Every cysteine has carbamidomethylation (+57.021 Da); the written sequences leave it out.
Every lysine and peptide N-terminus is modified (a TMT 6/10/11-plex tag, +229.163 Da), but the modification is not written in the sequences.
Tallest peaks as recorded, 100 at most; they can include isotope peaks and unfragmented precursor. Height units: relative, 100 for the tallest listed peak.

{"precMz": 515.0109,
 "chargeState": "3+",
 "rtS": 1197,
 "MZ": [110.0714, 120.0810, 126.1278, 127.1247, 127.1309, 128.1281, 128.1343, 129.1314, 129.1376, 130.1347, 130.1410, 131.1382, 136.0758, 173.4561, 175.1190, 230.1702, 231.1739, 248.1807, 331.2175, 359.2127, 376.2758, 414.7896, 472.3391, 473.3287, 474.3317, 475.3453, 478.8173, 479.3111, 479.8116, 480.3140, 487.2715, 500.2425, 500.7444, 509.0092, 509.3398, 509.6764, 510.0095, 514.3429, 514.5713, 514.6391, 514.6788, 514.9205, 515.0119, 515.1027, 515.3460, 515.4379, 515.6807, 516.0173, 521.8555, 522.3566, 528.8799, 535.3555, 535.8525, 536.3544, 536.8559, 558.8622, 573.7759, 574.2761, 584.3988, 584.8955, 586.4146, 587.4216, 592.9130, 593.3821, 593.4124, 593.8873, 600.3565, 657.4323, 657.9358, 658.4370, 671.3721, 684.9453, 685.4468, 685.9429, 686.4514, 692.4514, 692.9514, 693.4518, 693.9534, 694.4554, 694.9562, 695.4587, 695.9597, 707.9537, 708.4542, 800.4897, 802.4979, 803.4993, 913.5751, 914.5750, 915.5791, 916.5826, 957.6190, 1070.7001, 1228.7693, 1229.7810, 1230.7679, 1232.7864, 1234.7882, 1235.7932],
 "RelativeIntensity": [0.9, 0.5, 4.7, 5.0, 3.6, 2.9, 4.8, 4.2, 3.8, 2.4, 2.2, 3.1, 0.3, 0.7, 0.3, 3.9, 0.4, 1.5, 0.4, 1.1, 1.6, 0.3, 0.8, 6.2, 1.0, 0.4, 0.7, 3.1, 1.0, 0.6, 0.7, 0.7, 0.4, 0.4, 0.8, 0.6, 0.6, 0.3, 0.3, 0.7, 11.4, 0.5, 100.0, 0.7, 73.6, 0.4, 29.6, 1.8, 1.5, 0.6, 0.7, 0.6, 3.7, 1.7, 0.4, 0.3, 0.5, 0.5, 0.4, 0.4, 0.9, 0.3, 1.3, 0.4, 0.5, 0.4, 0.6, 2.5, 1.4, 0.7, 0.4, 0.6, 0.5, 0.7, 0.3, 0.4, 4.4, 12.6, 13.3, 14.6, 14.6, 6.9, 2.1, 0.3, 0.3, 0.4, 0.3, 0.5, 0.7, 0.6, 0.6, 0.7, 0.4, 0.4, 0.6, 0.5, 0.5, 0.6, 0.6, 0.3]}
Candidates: {"EIQLKPK": "40%", "EIQKLPK": "35%", "anything else": "25%"}
Two adjacent residues could be the other way round.
Interpreted peaks for the leading candidate: y1+ (376.2758), y2+ (473.3287), y4++ (472.3391), y6++ (592.9130), b1+ (359.2127), b3+ (600.3565), b5+ (1070.7001), b5++ (535.8525), y6-NH3++ (584.3988), a1+ (331.2175), precursor-H2O+++ (509.0092), precursor-NH3+++ (509.3398), precursor+++ (515.0119), whole tag (230.1702), tag reporter (126.1278), tag reporter (127.1247), tag reporter (127.1309), tag reporter (128.1281), tag reporter (128.1343), tag reporter (129.1314), tag reporter (129.1376), tag reporter (130.1347), tag reporter (130.1410), tag reporter (131.1382), whole tag iso1 (231.1739), y2+ iso1 (474.3317), precursor-NH3+++ iso1 (509.6764), precursor-NH3+++ iso2 (510.0095), precursor+++ iso1 (515.3460), precursor+++ iso2 (515.6807), precursor+++ iso3 (516.0173), b5++ iso1 (536.3544), b5++ iso2 (536.8559), y6-NH3++ iso1 (584.8955), y6++ iso1 (593.4124)

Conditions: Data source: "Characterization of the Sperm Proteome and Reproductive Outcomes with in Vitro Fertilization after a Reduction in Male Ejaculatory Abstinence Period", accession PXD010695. The biological material was derived from Homo sapiens. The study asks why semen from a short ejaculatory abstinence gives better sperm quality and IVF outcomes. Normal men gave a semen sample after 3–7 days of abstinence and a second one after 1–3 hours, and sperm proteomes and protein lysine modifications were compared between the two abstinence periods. Sample conditions: material: sperm from semen; clinical group: normal. The protease here was trypsin. Spectra were acquired by HCD fragmentation; the instrument was Orbitrap Fusion.